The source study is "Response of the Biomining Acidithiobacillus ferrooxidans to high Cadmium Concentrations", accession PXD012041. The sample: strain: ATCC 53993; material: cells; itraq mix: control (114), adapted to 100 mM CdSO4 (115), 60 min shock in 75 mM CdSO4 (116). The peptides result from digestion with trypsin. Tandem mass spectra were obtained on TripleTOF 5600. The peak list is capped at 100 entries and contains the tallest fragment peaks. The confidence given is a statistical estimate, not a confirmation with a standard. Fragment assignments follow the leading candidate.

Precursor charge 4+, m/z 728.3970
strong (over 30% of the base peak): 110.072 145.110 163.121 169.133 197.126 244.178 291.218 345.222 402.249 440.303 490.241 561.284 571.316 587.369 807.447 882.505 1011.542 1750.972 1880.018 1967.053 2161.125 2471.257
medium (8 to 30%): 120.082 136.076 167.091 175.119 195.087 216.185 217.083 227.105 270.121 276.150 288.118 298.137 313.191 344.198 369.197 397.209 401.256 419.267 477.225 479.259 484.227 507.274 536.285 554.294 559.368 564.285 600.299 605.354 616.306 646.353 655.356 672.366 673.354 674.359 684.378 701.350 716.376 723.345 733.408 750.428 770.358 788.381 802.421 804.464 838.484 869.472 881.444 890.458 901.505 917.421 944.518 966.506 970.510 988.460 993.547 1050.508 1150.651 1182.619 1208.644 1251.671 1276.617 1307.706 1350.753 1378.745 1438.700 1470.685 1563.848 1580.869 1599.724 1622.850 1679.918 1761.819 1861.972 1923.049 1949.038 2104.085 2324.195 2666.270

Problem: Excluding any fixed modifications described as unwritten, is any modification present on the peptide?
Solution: Yes - an iTRAQ 4-plex tag on the N-terminus.

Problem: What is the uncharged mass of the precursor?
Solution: A neutral mass of 2909.559 Da follows from (m/z − 1.00728) × 4.

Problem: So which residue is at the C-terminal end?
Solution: Arginine [R].

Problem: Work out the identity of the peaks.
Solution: 175.119 y1 +R; 345.222 y3 +AV; 571.316 y5 +PE; 672.366 y6 +T; 882.505 y8 +PI; 1011.542 y9 +E; 684.378 y12^2 +VTR; 1580.869 y14 +NV; 1679.918 y15 +V; 1750.972 y16 +A; 1880.018 y17 +E; 1967.053 y18 +S; 2104.085 y19 +H; 2161.125 y20 +G; 2324.195 y21 +Y; 2471.257 y22 +F; 244.178 b1 +[+144.1021]-V; 440.303 b3 +PV; 587.369 b4 +F; 750.428 b5 +Y; 807.447 b6 +G; 944.518 b7 +H; 616.306 b10^2 +SEA; 554.294 y5-NH3; 993.547 y9-H2O; 1251.671 y11-NH3; 1350.753 y12-NH3; 1563.848 y14-NH3; 1949.038 y18-H2O; 507.274 b8-H2O^2; 216.185 a1; 559.368 a4; 167.091 int. GH-CO; 169.133 int. PV-CO; 195.087 int. GH; 197.126 int. PV; 217.083 int. SE; 288.118 int. SEA; 298.137 int. PEA; 344.198 int. PVF; 397.209 int. PEAV; 110.072 H immonium; 120.082 F immonium; 136.076 Y immonium; 145.110 intact tag

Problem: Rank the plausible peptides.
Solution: [+144.1021]-VPVFYGHSEAVNVVTREPITPEAVR (0.99)

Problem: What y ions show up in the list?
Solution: y1, y3, y5, y6, y8, y9, y12, y14, y15, y16, y17, y18, y19, y20, y21 and y22.